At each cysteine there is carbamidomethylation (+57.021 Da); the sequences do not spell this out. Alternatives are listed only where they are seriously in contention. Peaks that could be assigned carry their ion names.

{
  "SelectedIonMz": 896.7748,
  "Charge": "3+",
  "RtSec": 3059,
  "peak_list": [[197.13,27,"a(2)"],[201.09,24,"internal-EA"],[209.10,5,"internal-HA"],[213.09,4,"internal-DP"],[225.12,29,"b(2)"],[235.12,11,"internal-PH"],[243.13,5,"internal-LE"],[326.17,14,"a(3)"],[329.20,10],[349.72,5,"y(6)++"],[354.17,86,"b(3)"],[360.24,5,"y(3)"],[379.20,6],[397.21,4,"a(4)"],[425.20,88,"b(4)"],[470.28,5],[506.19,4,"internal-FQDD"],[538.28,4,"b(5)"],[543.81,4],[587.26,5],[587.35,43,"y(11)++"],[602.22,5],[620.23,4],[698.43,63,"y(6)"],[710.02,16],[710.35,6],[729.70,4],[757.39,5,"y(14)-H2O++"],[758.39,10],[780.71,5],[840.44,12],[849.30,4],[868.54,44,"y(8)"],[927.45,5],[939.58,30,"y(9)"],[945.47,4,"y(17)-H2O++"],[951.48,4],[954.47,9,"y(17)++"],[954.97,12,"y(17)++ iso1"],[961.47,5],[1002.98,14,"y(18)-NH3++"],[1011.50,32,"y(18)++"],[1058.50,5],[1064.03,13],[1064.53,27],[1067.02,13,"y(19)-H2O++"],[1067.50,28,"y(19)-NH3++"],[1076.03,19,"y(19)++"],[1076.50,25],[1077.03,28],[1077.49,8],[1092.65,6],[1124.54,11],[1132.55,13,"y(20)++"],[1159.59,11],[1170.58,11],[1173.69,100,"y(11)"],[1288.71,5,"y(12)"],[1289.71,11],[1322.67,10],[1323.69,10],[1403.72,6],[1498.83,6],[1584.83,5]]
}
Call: [Gln->pyro-Glu]-QLEALENDNFQDDPHAGLPQLGKR
Confidence in the match: near certain, 99%
Mods: cyclisation to pyroglutamate on the N-terminus; Molecular formula: C116H178N34O40; Precursor mass error: +3.2 ppm; Bond coverage: 12 of 23; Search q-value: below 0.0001; Protein match: Zinc finger HIT domain-containing protein 1 (ZNHIT1, O43257); Location: 31-54; Species: Homo sapiens; Neutral mass: 2687.303 Da; Residues the ladder does not order: Q1-L2, D8-D12, P14-H15, G17-L18, P19-L21, G22-R24

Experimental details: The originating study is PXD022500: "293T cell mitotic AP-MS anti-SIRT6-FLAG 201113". This sample is of Homo sapiens origin. The sample: strain: HEK293T; material: cells; treatment: paclitaxel (mitotic arrest); time: mitosis; medium: DMEM with 10% fetal bovine serum; extract: anti-FLAG immunoprecipitation, in-gel digest. Digestion: trypsin. The spectra come from Q Exactive HF, and fragmentation was by HCD.